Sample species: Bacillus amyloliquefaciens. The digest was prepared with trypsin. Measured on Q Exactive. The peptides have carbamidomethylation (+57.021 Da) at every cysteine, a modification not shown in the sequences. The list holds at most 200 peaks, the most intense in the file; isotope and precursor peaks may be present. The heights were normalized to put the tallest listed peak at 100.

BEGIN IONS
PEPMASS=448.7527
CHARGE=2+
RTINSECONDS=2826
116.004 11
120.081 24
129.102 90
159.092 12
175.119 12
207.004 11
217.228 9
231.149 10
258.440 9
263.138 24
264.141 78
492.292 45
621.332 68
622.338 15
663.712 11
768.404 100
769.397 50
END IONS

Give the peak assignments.
120.081: immonium F
175.119: y1
492.292: y4
621.332: y5
622.338: y5 isotope
768.404: y6

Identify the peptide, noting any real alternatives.
* KFEIGFR: 0.99

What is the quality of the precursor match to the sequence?
Calculated m/z: 448.7531; error: -0.8 ppm.

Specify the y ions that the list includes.
y1, y4, y5 and y6.

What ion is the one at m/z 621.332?
The signal at m/z 621.332 is annotated y5: the last 5 residues (EIGFR), charge 1+.